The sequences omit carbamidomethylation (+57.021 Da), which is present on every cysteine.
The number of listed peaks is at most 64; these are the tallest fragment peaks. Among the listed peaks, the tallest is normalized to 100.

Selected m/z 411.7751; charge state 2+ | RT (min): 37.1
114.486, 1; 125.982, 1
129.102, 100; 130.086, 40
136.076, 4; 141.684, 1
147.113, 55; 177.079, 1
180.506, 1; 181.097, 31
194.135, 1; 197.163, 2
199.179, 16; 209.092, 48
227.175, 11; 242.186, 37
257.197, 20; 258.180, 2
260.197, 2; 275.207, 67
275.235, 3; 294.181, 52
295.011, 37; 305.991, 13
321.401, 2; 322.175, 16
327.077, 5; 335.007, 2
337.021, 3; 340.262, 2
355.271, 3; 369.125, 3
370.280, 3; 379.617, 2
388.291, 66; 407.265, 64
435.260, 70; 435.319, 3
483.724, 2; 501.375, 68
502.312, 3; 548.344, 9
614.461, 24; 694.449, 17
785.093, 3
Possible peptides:
- [Gln->pyro-Glu]-QPILLKK (near certain)
Modifications: cyclisation to pyroglutamate on the N-terminus; Molecular formula: C40H71N9O9; Theoretical neutral mass: 821.5375 Da; Matched intensity: 88%; Cleavages seen: 5 of 6; From protein: Insulin-degrading enzyme (IDE, P14735); Order not fixed by the main ion series: Q1-P2
Ion assignments:
  129.10 y1-H2O
  130.09 y1-NH3
  147.11 y1
  181.10 a2
  199.18 int(IL-CO)
  209.09 b2
  227.18 int(IL)
  242.19 int(LK)
  257.20 y2-H2O
  258.18 y2-NH3
  275.21 y2
  294.18 a3
  322.18 b3
  340.26 int(ILL)
  355.27 int(LLK)
  370.28 y3-H2O
  388.29 y3
  407.27 a4
  435.26 b4
  501.38 y4
  548.34 b5
  614.46 y5

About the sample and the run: In terms of species, the sample is from Homo sapiens. Protease: trypsin. Fragmented by HCD.